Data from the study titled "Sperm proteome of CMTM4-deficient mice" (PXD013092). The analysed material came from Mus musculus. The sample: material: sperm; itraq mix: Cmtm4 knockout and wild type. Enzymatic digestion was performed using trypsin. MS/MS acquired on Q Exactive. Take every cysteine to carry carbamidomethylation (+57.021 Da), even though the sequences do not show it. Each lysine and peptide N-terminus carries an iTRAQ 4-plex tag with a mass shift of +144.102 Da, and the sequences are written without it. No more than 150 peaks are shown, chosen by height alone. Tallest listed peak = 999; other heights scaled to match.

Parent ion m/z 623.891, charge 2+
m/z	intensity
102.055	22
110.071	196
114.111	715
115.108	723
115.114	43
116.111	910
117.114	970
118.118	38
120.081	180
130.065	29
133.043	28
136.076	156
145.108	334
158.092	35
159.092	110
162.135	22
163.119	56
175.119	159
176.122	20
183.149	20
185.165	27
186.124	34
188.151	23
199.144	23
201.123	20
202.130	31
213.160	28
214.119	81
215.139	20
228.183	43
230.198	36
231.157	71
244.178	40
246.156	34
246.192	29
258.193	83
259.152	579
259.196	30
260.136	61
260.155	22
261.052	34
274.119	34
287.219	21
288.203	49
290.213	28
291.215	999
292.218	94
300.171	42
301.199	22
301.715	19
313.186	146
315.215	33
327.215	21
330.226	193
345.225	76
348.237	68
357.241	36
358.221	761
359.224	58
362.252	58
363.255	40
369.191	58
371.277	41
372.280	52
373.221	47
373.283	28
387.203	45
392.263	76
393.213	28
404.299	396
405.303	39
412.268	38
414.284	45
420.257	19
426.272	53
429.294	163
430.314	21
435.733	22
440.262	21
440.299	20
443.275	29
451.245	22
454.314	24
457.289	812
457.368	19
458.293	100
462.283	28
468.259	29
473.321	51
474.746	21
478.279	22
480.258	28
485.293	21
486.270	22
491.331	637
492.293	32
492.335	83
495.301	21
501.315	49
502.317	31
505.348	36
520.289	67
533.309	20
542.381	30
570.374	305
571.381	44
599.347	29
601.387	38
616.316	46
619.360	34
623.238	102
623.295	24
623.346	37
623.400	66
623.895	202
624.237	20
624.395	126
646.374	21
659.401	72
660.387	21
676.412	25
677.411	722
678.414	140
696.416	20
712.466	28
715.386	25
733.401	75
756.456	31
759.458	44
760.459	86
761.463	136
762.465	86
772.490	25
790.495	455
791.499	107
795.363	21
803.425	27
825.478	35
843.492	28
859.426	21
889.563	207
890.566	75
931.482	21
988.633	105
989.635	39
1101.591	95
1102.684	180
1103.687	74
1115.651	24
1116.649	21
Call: NVVIWSIK (99%)
Formula: C54[13C]6H99N13[15N]2O13; Theoretical neutral mass: 1245.7689 Da; Intensity explained: 73%; Source protein: AP-1 complex subunit mu-2 (Ap1m2, Q9WVP1); Order not shown by the fragments: none
Fragment matches: y1 (291.215), y2 (404.299), y3 (491.331), y4 (677.411), y5 (790.495), y6 (889.563), y7 (988.633), b1 (259.152), b2 (358.221), b3 (457.289), b4 (570.374), b5 (756.456), b6 (843.492), y3-18 (473.321), y4-18 (659.401), y4-17 (660.387), y5-18 (772.490), b3-17 (440.262), b6-18 (825.478), a1 (231.157), a2 (330.226), a3 (429.294), a4 (542.381), precursor^2 (623.895), int. VI-28 (185.165), int. VV (199.144), int. SI (201.123), int. VI (213.160), int. WS (274.119), int. IW (300.171), int. IWS-18 (369.191), int. IWS (387.203), int. VIWS (486.270), imm(W) (159.092), tag ion (145.108), reporter ion (114.111), reporter ion (115.108), reporter ion (115.114), reporter ion (116.111), reporter ion (117.114), reporter ion M+1 (118.118), b1 M+1 (260.155), y1 M+1 (292.218), b2 M+1 (359.224), y2 M+1 (405.303), b3 M+1 (458.293), y3 M+1 (492.335), b4 M+1 (571.381), precursor^2 M+1 (624.395), y4 M+1 (678.414), y5 M+1 (791.499), y6 M+1 (890.566), y7 M+1 (989.635)